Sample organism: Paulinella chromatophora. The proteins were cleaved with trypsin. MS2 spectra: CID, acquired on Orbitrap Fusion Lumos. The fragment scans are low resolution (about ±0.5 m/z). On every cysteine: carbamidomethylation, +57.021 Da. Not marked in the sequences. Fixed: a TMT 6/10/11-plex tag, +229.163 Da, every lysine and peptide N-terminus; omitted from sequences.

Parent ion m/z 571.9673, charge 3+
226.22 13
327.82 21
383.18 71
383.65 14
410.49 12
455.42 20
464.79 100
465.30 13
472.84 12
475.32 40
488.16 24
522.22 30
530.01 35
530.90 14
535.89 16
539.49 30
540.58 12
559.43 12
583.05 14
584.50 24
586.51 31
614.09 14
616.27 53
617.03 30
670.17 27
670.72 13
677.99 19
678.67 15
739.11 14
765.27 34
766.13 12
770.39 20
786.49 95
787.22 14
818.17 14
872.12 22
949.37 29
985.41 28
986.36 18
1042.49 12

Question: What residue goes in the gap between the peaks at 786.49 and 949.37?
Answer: Peak-to-peak difference 162.88; matches tyrosine (Y), residue mass 163.06.

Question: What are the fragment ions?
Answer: y4+ = 488.16, y5+ +Q = 616.27, y7+ +GI = 786.49, y8+ +Y = 949.37, y8++ = 475.32, y9++ +Q = 539.49, b4+ = 765.27, b4++ = 383.18, b5++ +Y = 464.79, b6+ +G = 985.41, b11++ = 770.39, b4+ iso1 = 766.13, b6+ iso1 = 986.36

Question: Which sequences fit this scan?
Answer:
  LM[Oxidation]M[Oxidation]QYGIQEIAR [99%]